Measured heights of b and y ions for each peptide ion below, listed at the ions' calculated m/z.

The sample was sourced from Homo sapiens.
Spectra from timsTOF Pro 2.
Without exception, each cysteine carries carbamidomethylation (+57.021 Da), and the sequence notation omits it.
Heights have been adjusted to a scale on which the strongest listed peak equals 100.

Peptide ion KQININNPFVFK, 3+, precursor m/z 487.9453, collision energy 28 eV
  319.189;100 y5^2+
  484.288;91 b4
  356.211;75 b6^2+
  597.372;55 b5
  865.457;54 y7
  393.250;52 y3
  711.415;50 b6
  370.245;47 b3
  751.414;41 y6
  637.371;39 y5
  825.458;30 b7
  540.318;16 y4
  922.510;14 b8

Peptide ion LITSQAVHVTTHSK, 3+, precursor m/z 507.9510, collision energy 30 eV
  648.339;100 y12^2+
  490.270;78 y9^2+
  809.426;77 y7
  672.367;74 y6
  554.299;74 y10^2+
  704.881;69 y13^2+
  472.251;68 y4
  573.299;65 y5
  234.145;63 y2
  908.495;59 y8
  597.815;54 y11^2+
  979.532;50 y9
  371.204;45 y3
  614.351;17 b6

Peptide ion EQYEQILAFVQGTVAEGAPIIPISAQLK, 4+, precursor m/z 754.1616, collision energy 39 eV
  756.461;100 y7
  869.545;67 y8
  540.345;44 y10^2+
  791.357;43 b6
  550.214;41 b4
  975.478;39 b8
  1079.682;37 y10
  704.414;32 y14^2+
  421.172;31 b3
  378.734;30 y7^2+
  258.108;25 b2
  546.325;24 y5
  659.409;23 y6
  678.273;21 b5
  1221.615;19 b10
  388.255;19 y3
  1407.821;19 y14
  904.441;18 b7
  982.630;17 y9
  1207.741;16 y12
  1122.547;12 b9
  459.293;8 y4
  1150.719;6 y11

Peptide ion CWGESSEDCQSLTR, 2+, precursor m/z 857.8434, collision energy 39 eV
  620.213;100 b5
  1368.570;96 y12
  476.283;68 y4
  347.117;66 b2
  404.139;63 b3
  533.181;62 b4
  836.288;51 b7
  604.341;49 y5
  276.167;49 y2
  1311.548;48 y11
  764.372;45 y6
  1439.520;43 b12
  1182.505;38 y10
  389.251;36 y3
  1095.474;34 y9
  1008.441;25 y8
  879.399;12 y7
  1540.568;6 b13

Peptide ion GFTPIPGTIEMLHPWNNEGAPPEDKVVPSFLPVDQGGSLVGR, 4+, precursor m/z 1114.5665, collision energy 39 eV
  814.444;100 y16^2+
  306.145;92 b3
  542.791;87 y11^2+
  516.282;81 b5
  1147.113;76 y22^2+
  1211.142;69 y24^2+
  896.448;65 b16^2+
  645.368;58 y7
  773.426;55 y8
  1084.575;48 y11
  884.488;44 b9
  1257.655;41 b12
  888.453;40 y9
  1531.273;37 y29^2+
  987.522;33 y10
  764.910;31 y15^2+
  1528.812;20 y15
  839.427;19 b15^2+
  403.198;7 b4
  613.334;7 b6
  1464.224;7 b27^2+

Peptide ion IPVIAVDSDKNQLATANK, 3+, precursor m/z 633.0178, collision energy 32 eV
  892.481;100 y17^2+
  859.463;48 y8
  595.312;48 y11^2+
  652.826;45 y12^2+
  494.283;42 y9^2+
  332.193;37 y3
  737.878;37 y14^2+
  702.360;36 y13^2+
  551.796;35 y10^2+
  794.420;34 y15^2+
  494.334;33 b5
  843.955;32 y16^2+
  617.362;29 y6
  310.213;28 b3
  504.278;26 y5
  433.241;25 y4
  423.297;23 b4
  1038.583;23 b10
  910.488;22 b9
  708.429;14 b7
  745.420;4 y7

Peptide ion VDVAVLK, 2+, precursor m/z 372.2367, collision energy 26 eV
  260.197;100 y2
  644.398;93 y6
  215.103;74 b2
  359.265;53 y3
  529.371;50 y5
  385.208;45 b4
  430.302;30 y4

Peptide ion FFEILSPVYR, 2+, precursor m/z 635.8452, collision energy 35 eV
  847.504;100 y7
  734.420;80 y6
  621.336;71 y5
  424.187;71 b3
  976.546;53 y8
  1123.615;52 y9
  537.271;35 b4
  534.303;32 y4
  437.251;26 y3
  737.387;25 b6
  650.355;24 b5
  338.182;19 y2
  295.144;12 b2

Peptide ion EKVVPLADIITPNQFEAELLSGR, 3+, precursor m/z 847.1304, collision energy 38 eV
  539.829;100 b10^2+
  258.145;83 b2
  759.930;76 b14^2+
  590.353;75 b11^2+
  680.846;71 y12^2+
  1021.531;60 y9
  901.968;57 y16^2+
  1042.555;51 y19^2+
  833.464;51 b15^2+
  638.879;46 b12^2+
  1461.733;46 y13
  965.567;42 b9
  456.282;33 b4
  666.419;30 b6
  1179.698;30 b11
  852.483;27 b8
  1360.686;26 y12
  874.463;25 y8
  1078.651;23 b10
  553.334;12 b5
  1518.853;5 b14

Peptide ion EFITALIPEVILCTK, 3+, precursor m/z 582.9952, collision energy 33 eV
  408.191;100 y3
  480.265;67 y8^2+
  675.371;65 b6
  634.359;61 y5
  733.428;60 y6
  862.470;57 y7
  491.250;53 b4
  562.287;47 b5
  959.523;24 y8
  521.275;7 y4

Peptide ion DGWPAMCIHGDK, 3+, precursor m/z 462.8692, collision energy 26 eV
  514.736;100 y9^2+
  931.412;61 y8
  860.375;49 y7
  319.161;47 y3
  430.691;47 y7^2+
  729.335;37 y6
  466.210;29 y8^2+
  534.723;28 b9^2+
  359.135;27 b3
  607.776;27 y10^2+
  931.380;27 b8
  456.220;23 y4
  1028.465;18 y9
  569.304;7 y5